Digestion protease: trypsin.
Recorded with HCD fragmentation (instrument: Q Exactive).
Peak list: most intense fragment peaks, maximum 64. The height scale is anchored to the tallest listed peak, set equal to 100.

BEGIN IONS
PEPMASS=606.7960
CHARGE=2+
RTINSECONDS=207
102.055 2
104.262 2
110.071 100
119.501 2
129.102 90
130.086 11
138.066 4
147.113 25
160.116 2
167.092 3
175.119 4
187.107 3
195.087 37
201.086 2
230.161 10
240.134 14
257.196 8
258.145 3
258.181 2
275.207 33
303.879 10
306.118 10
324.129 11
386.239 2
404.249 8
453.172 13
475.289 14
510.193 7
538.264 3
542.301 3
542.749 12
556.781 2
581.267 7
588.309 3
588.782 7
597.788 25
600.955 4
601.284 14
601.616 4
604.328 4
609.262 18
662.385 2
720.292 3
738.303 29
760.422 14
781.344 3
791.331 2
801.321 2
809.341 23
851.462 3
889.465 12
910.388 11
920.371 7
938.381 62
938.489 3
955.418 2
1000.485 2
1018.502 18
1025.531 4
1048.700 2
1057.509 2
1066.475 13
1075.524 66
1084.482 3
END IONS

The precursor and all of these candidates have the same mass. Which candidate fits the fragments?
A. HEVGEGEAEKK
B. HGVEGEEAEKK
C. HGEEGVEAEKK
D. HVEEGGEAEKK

C, peptide HGEEGVEAEKK. In terms of matched b and y ions, the counts are 12 for A, 14 for B, 19 for C and 12 for D.

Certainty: 99%
Fragment annotation:
m/z 102.055: Imm-E
m/z 110.071: Imm-H
m/z 129.102: y1-H2O
m/z 130.086: y1-NH3
m/z 147.113: y1
m/z 167.092: a2
m/z 195.087: b2
m/z 201.086: EA internal
m/z 240.134: EK-H2O internal
m/z 257.196: y2-H2O
m/z 258.145: EK internal
m/z 258.181: y2-NH3
m/z 275.207: y2
m/z 306.118: b3-H2O
m/z 324.129: b3
m/z 386.239: y3-H2O
m/z 404.249: y3
m/z 453.172: b4
m/z 475.289: y4
m/z 510.193: b5
m/z 538.264: y10 2+
m/z 581.267: a6
m/z 597.788: precursor-H2O 2+
m/z 604.328: y5
m/z 609.262: b6
m/z 720.292: b7-H2O
m/z 738.303: b7
m/z 760.422: y7
m/z 781.344: a8
m/z 791.331: b8-H2O
m/z 809.341: b8
m/z 889.465: y8
m/z 910.388: a9
m/z 920.371: b9-H2O
m/z 938.381: b9
m/z 1000.485: y9-H2O
m/z 1018.502: y9
m/z 1057.509: y10-H2O
m/z 1066.475: b10
m/z 1075.524: y10